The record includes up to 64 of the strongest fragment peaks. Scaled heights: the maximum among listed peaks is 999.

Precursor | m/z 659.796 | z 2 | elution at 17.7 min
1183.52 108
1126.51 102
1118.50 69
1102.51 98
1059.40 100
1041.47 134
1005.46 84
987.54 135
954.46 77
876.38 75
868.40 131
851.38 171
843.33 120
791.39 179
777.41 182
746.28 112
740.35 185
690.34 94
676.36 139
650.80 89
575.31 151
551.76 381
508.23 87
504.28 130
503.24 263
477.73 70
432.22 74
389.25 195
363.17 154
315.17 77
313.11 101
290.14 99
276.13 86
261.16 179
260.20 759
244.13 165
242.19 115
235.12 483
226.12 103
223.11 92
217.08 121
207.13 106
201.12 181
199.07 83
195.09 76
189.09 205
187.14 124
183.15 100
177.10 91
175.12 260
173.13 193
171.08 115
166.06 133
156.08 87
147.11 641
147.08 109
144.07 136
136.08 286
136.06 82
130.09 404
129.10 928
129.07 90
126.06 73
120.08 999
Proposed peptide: DTPHQSYDDLK
ID confidence: 0.90
Modifications: none
Chemical formula: C56H83N15O22
Explained intensity: 44%
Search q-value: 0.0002
Cleavage: one end was not made by the enzyme
Stretches of unproven order: D1-T2, S6-D9
Ion assignments:
1183.52 108 = ?
1126.51 102 = ?
1118.50 69 = ?
1102.51 98 = y9
1059.40 100 = b9
1041.47 134 = ?
1005.46 84 = y8
987.54 135 = ?
954.46 77 = ?
876.38 75 = ?
868.40 131 = y7
851.38 171 = y7-NH3
843.33 120 = ?
791.39 179 = ?
777.41 182 = ?
746.28 112 = ?
740.35 185 = y6
690.34 94 = ?
676.36 139 = ?
650.80 89 = parent-H2O^2
575.31 151 = ?
551.76 381 = y9^2
508.23 87 = ?
504.28 130 = ?
503.24 263 = y8^2
477.73 70 = ?
432.22 74 = ?
389.25 195 = ?
363.17 154 = PHQ internal
315.17 77 = ?
313.11 101 = ?
290.14 99 = ?
276.13 86 = ?
261.16 179 = ?
260.20 759 = y2
244.13 165 = ?
242.19 115 = y2-H2O
235.12 483 = ?
226.12 103 = ?
223.11 92 = ?
217.08 121 = b2
207.13 106 = ?
201.12 181 = ?
199.07 83 = b2-H2O
195.09 76 = ?
189.09 205 = a2
187.14 124 = ?
183.15 100 = ?
177.10 91 = ?
175.12 260 = ?
173.13 193 = ?
171.08 115 = ?
166.06 133 = ?
156.08 87 = ?
147.11 641 = y1
147.08 109 = ?
144.07 136 = ?
136.08 286 = immonium Y
136.06 82 = ?
130.09 404 = y1-NH3
129.10 928 = y1-H2O
129.07 90 = ?
126.06 73 = ?
120.08 999 = ?

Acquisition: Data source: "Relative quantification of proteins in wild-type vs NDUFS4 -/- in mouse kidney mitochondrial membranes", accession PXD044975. Derived from Mus musculus. Recorded for this sample: material: kidney mitochondrial membranes; genotype: wild type; health: healthy; time: age 4-5 weeks. Protein cleavage by trypsin. Instrument: Q Exactive HF (fragmentation by HCD).